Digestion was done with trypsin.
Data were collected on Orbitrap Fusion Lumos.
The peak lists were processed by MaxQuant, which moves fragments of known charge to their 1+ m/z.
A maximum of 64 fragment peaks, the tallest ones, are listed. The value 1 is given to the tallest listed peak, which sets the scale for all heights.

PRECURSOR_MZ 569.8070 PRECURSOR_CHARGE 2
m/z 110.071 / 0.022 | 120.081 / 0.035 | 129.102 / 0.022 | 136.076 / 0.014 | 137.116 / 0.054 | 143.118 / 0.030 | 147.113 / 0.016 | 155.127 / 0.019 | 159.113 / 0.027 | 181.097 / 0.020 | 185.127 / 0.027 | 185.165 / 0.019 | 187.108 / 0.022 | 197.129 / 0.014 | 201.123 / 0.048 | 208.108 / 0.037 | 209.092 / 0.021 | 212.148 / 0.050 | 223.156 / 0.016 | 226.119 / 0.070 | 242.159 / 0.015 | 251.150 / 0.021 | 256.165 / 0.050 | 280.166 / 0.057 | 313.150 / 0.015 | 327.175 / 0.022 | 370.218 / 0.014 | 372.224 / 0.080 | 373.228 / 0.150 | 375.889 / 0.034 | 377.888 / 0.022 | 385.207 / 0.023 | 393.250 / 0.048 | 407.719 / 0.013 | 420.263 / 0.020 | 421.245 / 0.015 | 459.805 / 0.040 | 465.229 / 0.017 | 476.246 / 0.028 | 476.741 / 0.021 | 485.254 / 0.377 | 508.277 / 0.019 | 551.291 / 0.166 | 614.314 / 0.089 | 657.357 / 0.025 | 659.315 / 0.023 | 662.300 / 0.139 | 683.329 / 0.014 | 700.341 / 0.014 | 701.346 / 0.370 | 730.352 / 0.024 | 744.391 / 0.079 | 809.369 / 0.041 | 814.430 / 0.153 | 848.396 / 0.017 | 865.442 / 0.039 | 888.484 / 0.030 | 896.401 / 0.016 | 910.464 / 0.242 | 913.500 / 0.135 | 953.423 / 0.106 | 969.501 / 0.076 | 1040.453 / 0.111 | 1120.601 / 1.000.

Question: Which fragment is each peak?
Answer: 185.13: y1, 208.11: b2-18, 209.09: b2-17, 226.12: b2, 256.17: y2, 385.21: y3, 407.72: y7(2+), 420.26: b4-18, 421.25: b4-17, 508.28: b5-17, 614.31: y5, 683.33: y6-18, 701.35: y6, 814.43: y7, 865.44: b8-18, 913.50: y8

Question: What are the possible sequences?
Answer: QPVLSQTEAR[Label:13C(6)15N(4)]
Confidence: 0.99
Lower-ranked matches: none in contention

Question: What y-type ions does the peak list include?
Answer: y1, y2, y3, y5, y6, y7 and y8.